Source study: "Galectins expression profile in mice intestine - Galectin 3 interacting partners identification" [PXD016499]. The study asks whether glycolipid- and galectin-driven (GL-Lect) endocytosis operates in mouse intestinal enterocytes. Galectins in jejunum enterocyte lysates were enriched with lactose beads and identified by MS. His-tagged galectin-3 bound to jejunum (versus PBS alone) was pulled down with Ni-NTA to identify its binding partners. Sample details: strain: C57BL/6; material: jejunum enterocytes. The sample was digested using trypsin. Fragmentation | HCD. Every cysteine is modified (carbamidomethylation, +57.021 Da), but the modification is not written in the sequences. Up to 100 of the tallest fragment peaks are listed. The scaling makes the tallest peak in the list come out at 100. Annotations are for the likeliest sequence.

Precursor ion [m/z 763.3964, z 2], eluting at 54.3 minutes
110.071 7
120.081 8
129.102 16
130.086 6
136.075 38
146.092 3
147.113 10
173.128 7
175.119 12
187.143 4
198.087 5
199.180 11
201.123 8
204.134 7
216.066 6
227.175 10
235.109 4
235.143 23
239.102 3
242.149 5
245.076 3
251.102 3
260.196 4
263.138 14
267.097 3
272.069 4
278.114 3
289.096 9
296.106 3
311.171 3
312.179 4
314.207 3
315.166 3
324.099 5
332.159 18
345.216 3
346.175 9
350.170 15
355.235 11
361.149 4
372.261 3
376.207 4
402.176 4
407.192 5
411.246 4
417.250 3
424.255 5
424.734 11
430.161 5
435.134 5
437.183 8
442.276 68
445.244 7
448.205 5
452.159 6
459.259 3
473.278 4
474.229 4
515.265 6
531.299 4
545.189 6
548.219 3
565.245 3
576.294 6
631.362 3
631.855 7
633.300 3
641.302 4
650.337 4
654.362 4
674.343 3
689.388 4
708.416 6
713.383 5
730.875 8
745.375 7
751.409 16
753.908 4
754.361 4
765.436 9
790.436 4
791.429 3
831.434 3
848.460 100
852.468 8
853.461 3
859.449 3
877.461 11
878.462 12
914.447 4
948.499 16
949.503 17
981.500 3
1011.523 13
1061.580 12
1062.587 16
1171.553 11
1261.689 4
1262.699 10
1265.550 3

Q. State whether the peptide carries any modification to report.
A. Modifications to report: none.

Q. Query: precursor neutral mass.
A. The m/z less the proton mass (1.00728), all multiplied by 2, is 1524.778 Da.

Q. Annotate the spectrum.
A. 175.119 (y1), 442.276 (y4), 654.362 (y6), 751.409 (y7), 376.207 (y7²⁺), 848.460 (y8), 424.734 (y8²⁺), 1011.523 (y9), 1171.553 (y10), 227.175 (b2), 355.235 (b3), 515.265 (b4), 831.434 (y8-NH3), 641.302 (y11-H2O²⁺), 199.180 (a2), 407.192 (int(PPPD)), 452.159 (int(QCY)), 565.245 (int(LQCY)), 136.075 (imm(Y))

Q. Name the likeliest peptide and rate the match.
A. LLQCYPPPDPAVR
Confidence in the match: very high, 99%
Probably mixed in: VYSILASTLKDEGK/2 at m/z 762.42, with 147.113 (y1), 204.134 (y2), 263.138 (b2), 350.170 (b3), 448.205 (y4), 576.294 (y5), 877.461 (y8), 948.499 (y9), 1061.580 (y10), 1261.689 (y12)